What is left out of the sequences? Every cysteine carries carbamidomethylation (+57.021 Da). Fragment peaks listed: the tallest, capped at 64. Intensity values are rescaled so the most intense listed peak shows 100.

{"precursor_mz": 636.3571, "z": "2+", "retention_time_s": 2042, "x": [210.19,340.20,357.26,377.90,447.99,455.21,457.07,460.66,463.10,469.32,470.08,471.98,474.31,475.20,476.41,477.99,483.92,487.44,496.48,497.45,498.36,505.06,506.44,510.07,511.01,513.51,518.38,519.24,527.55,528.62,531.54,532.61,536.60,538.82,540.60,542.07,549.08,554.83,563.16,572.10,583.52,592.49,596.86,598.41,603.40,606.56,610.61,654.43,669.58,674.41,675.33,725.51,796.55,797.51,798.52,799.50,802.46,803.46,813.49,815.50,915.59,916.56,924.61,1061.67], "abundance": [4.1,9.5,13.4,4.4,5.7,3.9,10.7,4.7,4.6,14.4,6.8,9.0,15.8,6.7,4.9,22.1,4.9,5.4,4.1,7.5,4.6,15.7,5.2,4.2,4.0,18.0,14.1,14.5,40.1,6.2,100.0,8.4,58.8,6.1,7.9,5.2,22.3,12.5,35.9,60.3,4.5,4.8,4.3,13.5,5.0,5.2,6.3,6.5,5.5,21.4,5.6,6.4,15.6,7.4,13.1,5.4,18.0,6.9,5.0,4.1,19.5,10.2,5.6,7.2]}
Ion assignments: 474.31 is y(4) | 603.40 is y(5) +E | 674.41 is y(6) +A | 802.46 is y(7) +K | 915.59 is y(8) +I | 536.60 is y(9)^2 +R | 357.26 is b(3) +AER | 598.41 is b(5) +IK | 669.58 is b(6) +A | 798.52 is b(7) +E | 477.99 is b(8)^2 +R | 563.16 is b(10)^2 +VA | 340.20 is b(3)-NH3 | 527.55 is b(9)^2 or y(9)-H2O^2 | 475.20 is y(4) isotope | 675.33 is y(6) isotope | 799.50 is b(7) isotope | 803.46 is y(7) isotope | 916.56 is y(8) isotope
Shortlist:
  AERIKAERVAE, 0.99
Share of listed intensity explained: 40%
Cleavages seen: 8 of 10
Protein match: Elongation factor 1-beta (tef5, O74173)
Protein positions: 104-114
Protein's organism: Schizosaccharomyces pombe
Measured neutral mass: 1270.700 Da
Order not shown by the fragments: A1-E2, V9-A10

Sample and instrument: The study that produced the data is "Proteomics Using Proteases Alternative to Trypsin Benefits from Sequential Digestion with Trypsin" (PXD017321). The biological material was derived from Schizosaccharomyces pombe OY26. The sample: strain: oy26; material: whole cell lysate; extract: in-gel digest with GluC. Proteolysis was carried out with Glu-C. Instrument and fragmentation method: LTQ Orbitrap Elite, CID. The fragment scans are low resolution (about ±0.5 m/z).